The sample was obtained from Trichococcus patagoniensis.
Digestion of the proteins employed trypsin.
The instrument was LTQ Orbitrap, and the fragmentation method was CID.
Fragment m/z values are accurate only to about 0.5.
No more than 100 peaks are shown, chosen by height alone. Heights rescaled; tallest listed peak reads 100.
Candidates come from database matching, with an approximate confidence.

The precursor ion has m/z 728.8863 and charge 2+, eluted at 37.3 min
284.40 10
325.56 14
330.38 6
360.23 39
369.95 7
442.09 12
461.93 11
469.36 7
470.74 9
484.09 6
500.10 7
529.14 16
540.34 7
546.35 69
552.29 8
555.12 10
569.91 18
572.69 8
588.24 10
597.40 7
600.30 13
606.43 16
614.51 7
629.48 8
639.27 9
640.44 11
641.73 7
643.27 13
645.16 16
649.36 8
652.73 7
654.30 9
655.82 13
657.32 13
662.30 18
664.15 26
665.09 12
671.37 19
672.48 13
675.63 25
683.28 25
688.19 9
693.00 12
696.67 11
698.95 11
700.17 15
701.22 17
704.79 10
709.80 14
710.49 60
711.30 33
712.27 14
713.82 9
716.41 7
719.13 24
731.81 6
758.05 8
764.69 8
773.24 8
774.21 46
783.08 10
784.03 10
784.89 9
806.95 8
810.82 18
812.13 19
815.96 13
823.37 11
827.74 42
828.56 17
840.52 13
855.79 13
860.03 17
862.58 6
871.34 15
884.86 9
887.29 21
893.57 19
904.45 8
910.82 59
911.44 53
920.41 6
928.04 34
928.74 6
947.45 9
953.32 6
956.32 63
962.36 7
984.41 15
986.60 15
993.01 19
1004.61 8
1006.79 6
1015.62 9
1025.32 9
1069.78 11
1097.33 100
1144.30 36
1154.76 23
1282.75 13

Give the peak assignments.
360.23 (y3); 546.35 (y4); 645.16 (y5); 774.21 (y6); 887.29 (y7); 1144.30 (y9); 572.69 (y9++); 629.48 (y10++); 442.09 (b5); 683.28 (b7); 812.13 (b8); 911.44 (b9); 1097.33 (b10); 529.14 (y4-NH3)

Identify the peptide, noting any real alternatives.
AGAIEQLEVWGQR (0.99)

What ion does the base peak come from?
Ion b10 is the peak at m/z 1097.33: the first 10 residues (AGAIEQLEVW), charge 1+.

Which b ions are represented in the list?
b5, b7, b8, b9 and b10.

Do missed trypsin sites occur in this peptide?
Count: 0.